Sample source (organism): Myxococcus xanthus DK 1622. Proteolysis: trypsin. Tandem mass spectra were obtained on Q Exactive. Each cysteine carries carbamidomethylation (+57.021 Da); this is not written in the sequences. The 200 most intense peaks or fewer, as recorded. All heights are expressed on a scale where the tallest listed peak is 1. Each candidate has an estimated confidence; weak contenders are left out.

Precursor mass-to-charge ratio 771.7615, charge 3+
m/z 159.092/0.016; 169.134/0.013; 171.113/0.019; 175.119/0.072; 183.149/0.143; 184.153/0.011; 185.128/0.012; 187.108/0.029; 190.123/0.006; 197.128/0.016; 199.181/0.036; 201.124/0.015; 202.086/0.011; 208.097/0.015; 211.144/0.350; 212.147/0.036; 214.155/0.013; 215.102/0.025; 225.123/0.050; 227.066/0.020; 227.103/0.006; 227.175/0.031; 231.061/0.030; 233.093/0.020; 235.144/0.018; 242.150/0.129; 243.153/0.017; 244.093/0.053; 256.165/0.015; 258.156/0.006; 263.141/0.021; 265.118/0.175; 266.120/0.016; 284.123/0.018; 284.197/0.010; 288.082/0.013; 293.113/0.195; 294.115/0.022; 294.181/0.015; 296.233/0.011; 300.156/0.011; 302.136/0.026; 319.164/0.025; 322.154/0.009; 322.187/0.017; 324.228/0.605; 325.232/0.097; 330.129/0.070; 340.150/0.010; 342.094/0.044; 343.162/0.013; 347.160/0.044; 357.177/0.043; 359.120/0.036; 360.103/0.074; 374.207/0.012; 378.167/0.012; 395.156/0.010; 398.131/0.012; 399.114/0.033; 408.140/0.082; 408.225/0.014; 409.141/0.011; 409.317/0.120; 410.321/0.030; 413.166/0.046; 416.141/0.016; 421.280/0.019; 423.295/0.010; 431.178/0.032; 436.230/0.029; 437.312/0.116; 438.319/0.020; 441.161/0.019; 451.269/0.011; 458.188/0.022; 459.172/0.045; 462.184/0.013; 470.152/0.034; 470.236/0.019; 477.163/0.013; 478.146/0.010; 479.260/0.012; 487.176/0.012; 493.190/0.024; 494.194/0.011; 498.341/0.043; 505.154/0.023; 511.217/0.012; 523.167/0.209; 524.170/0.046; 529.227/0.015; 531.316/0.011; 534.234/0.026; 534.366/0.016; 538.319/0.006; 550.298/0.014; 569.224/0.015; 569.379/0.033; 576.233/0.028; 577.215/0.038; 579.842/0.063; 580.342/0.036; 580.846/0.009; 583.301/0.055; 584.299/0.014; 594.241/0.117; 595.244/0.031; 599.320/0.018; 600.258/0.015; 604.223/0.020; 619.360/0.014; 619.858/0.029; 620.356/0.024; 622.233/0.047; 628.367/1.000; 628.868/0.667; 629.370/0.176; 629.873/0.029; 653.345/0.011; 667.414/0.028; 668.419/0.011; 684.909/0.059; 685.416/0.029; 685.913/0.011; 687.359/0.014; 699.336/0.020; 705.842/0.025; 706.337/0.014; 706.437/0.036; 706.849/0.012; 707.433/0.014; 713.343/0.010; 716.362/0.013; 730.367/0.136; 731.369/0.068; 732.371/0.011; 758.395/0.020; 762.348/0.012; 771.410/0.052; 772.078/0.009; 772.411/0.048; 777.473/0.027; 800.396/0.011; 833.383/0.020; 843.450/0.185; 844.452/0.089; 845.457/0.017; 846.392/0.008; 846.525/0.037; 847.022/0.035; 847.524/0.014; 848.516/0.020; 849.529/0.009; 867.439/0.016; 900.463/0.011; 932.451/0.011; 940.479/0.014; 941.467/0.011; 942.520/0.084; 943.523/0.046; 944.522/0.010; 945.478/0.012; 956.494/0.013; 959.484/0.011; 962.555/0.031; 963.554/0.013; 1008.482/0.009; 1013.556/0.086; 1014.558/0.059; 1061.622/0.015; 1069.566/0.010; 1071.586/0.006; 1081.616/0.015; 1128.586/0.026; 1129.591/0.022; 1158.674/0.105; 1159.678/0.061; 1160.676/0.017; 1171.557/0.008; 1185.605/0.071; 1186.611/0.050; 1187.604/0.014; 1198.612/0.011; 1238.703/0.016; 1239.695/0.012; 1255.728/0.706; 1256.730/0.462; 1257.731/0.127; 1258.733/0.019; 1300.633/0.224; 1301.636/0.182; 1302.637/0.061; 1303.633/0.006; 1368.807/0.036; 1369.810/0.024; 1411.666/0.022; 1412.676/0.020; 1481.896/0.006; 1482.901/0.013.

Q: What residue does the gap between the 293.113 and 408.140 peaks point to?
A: The match is aspartate (D): gap 115.027, residue mass 115.027.

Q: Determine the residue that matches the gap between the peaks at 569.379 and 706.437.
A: The distance between the peaks is 137.058, which fits the residue mass of histidine (H), 137.059.

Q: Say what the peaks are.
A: 175.119 y1 +R, 498.341 y4 +PLI, 569.379 y5 +A, 706.437 y6 +H, 777.473 y7 +A, 848.516 y8 +A, 962.555 y9 +N, 1061.622 y10 +V, 531.316 y10^2+, 1158.674 y11 +P, 579.842 y11^2+, 1255.728 y12 +P, 628.367 y12^2+, 1368.807 y13 +I, 684.909 y13^2+, 1481.896 y14 +L, 846.525 y16^2+ +PL, 293.113 b2 +YE, 408.140 b3 +D, 523.167 b4 +D, 622.233 b5 +V, 1238.703 y12-17, 619.858 y12-17^2+, 505.154 b4-18, 604.223 b5-18, 265.118 a2, 594.241 a5, 169.134 internal VP-28, 183.149 internal PL-28, 187.108 internal DV-28, 197.128 internal VP, 199.181 internal LL-28, 211.144 internal PL, 215.102 internal DV, 227.175 internal LL, 231.061 internal DD, 294.181 internal PPV, 324.228 internal PLL, 330.129 internal DDV, 342.094 internal EDD-18, 360.103 internal EDD, 408.225 internal PPVN, 421.280 internal LIPP, 423.295 internal VPLL, 437.312 internal PLLI, 459.172 internal EDDV, 479.260 internal PPVNA, 534.366 internal PLLIP, 550.298 internal PPVNAA, 184.153 internal PL-28 isotope, 212.147 internal PL isotope, 266.120 a2 isotope, 294.115 b2 isotope, 325.232 internal PLL isotope, 409.141 b3 isotope, 438.319 internal PLLI isotope, 524.170 b4 isotope, 580.342 y11^2+ isotope, 580.846 y11^2+ 2nd isotope, 595.244 a5 isotope, 620.356 y12-17^2+ isotope, 628.868 y12^2+ isotope, 629.370 y12^2+ 2nd isotope, 629.873 y12^2+ 3rd isotope, 685.416 y13^2+ isotope, 685.913 y13^2+ 2nd isotope, 847.022 y16^2+ isotope, 847.524 y16^2+ 2nd isotope, 963.554 y9 isotope, 1159.678 y11 isotope, 1160.676 y11 2nd isotope, 1239.695 y12-17 isotope, 1256.730 y12 isotope, 1257.731 y12 2nd isotope, 1258.733 y12 3rd isotope, 1369.810 y13 isotope

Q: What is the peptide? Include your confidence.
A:
#1 YEDDVPLLIPPVNAAHAPLIR	0.99

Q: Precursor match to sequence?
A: The deviation from the calculated m/z of 771.7582 is +4.2 ppm.